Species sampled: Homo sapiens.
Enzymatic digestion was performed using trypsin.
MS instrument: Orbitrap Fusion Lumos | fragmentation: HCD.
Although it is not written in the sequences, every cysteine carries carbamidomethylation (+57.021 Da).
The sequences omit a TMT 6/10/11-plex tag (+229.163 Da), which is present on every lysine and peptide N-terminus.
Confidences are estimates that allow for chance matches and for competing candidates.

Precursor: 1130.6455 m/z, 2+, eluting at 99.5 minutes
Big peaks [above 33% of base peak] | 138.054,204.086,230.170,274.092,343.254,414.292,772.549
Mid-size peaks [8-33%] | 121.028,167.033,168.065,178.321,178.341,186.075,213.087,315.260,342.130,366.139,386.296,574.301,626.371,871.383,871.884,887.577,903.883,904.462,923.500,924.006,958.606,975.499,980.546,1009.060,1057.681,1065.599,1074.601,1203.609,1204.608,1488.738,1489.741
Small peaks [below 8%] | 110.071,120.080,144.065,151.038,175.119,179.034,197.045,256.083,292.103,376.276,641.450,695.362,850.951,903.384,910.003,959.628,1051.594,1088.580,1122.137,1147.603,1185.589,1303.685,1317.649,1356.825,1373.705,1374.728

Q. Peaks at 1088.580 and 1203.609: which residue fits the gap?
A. The residue mass of aspartate (D) is 115.027, which matches the gap of 115.029.

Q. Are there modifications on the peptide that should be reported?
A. Yes, report deamidation on N12.

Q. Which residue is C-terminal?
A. Residue: leucine or isoleucine (L/I).

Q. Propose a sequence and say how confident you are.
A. {"LAPDYDALDVAN[+0.9840]KIGII": "99%"}

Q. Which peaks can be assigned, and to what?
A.
772.549,y5+
887.577,y6+
958.606,y7+
1057.681,y8+
1356.825,y11+
924.006,y15++
343.254,b1+
414.292,b2+
626.371,b4+
904.462,b6+
975.499,b7+
1088.580,b8+
1203.609,b9+
1373.705,b11+
1488.738,b12+
923.500,b13++
1185.589,b9-H2O+
315.260,a1+
386.296,a2+
1122.137,prec-NH3++
641.450,internal-KIGI
230.170,cleaved tag
1204.608,b9+ 13C
1489.741,b12+ 13C

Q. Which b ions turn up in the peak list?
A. b1, b2, b4, b6, b7, b8, b9, b11, b12 and b13.

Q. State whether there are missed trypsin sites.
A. No cut occurred after K13, so the count is 1.

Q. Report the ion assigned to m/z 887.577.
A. m/z 887.577 is labelled y6+, which refers to the last 6 residues (NKIGII), charge 1+.

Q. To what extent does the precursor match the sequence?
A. That is an error of -0.2 ppm, since the calculated m/z is 1130.6457.